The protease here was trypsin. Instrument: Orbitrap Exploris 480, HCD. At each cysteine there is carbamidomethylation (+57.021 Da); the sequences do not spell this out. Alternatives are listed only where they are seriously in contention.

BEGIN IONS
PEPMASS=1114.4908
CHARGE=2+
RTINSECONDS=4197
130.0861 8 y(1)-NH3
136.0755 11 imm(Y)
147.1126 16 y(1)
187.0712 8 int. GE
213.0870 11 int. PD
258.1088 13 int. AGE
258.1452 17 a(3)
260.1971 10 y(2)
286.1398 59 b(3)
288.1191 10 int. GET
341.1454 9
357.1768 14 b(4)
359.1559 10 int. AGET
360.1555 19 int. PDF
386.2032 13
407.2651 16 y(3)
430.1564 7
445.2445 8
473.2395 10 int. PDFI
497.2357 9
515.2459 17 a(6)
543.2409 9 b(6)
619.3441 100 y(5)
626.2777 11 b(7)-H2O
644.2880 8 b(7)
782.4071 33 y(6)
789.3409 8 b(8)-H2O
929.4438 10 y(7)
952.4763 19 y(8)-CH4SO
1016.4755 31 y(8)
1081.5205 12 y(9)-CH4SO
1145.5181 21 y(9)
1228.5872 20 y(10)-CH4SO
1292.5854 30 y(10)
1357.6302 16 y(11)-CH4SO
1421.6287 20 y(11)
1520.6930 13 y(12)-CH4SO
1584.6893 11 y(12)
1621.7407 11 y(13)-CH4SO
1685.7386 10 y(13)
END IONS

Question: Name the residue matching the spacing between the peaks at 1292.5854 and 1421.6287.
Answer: The gap equals 129.0433 and corresponds to glutamate (E), which has a residue mass of 129.0426.

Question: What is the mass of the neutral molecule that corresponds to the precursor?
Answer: Using (m/z − 1.00728) × 2, the mass is 2226.967 Da.

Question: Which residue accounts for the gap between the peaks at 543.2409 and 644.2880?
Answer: The separation is 101.0471, consistent with threonine (T) at residue mass 101.0477.

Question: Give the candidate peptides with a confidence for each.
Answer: DGIAGETYEFESM(+15.99)YPDFIK (high)

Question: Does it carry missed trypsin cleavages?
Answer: It has none.

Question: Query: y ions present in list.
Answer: y1, y2, y3, y5, y6, y7, y8, y9, y10, y11, y12 and y13.

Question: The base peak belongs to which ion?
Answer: Peak at m/z 619.3441, assigned y(5): the last 5 residues (PDFIK), charge 1+.

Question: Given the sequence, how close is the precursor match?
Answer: The calculated m/z comes out at 1114.4906, for an error of +0.1 ppm.